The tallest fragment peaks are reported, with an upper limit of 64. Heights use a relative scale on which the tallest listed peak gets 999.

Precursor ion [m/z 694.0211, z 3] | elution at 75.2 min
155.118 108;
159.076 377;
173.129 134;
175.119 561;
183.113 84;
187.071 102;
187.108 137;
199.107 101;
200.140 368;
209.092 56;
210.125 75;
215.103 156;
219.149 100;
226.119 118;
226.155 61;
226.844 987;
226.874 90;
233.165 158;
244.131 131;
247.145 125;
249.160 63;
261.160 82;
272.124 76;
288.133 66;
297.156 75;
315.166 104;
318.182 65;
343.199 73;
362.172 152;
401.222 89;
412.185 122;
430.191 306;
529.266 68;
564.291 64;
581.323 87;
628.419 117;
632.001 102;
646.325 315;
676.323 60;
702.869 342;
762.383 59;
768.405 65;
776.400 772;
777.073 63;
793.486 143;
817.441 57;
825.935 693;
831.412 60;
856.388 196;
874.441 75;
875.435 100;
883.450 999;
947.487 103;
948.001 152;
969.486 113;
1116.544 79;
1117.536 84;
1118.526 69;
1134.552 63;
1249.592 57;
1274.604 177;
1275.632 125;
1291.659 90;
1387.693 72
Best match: DAKDVFLGTFLYEYSRR
Probability correct: 99%
Runners-up: none close
Mods: none
Molecular formula: C96H142N24O28
Precursor mass error: -0.5 ppm
Intensity explained: 71%
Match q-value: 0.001
Protein match: Albumin (ALB, P35747)
Location: 344-360
Fragment ions:
mz,ion
175.119,y1
581.323,y4
1291.659,y10
646.325,y10^2
702.869,y11^2
776.400,y12^2
825.935,y13^2
883.450,y14^2
632.001,y15^3
187.071,b2
315.166,b3
430.191,b4
529.266,b5
676.323,b6
947.487,b9
875.435,b15^2
401.222,y3-17
564.291,y4-17
856.388,y6-17
969.486,y7-17
1116.544,y8-17
1274.604,y10-17
1387.693,y11-17
874.441,y14-18^2
297.156,b3-18
412.185,b4-18
159.076,a2
187.108,internal DV-28
200.140,internal AK
215.103,internal DV
219.149,internal VF-28
233.165,internal FL-28
244.131,internal KD
247.145,internal VF
261.160,internal FL
318.182,internal FLG
343.199,internal KDV
362.172,internal DVF

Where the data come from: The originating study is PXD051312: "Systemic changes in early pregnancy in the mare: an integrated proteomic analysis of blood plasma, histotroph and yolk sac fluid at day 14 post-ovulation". The biological source of the sample is Equus caballus. The protease used was trypsin. Tandem mass spectra were obtained by HCD.